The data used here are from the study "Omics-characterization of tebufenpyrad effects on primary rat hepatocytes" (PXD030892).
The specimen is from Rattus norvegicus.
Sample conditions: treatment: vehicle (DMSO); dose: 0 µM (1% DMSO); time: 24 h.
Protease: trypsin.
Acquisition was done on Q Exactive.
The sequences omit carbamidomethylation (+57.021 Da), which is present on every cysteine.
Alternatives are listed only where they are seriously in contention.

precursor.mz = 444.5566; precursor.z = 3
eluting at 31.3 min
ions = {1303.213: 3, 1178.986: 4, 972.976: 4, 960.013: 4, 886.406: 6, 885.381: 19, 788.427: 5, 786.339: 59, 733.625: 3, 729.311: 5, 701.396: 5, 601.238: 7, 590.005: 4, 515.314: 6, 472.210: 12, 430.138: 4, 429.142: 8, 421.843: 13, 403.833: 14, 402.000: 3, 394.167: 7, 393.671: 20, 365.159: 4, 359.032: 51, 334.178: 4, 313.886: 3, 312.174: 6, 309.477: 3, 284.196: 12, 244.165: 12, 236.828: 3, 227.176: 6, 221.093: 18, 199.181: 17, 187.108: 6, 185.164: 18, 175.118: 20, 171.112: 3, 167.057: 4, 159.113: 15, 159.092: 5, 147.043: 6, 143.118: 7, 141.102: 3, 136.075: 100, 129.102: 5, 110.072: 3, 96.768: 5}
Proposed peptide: YGLLVGGAECHR
Match probability: 0.99
Elemental formula: C57H90N18O17S; Precursor mass error: +2.1 ppm; Explained intensity: 52%; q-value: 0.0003; Organism: Rattus norvegicus
Labelled peaks: 110.072 is imm H, 136.075 is imm Y, 143.118 is GL-CO internal, 171.112 is GL internal, 175.118 is y1, 199.181 is LL-CO internal, 221.093 is b2, 227.176 is LL internal, 284.196 is GLL internal, 334.178 is b3, 365.159 is y6(2+), 393.671 is y7(2+), 472.210 is y3, 729.311 is y6, 786.339 is y7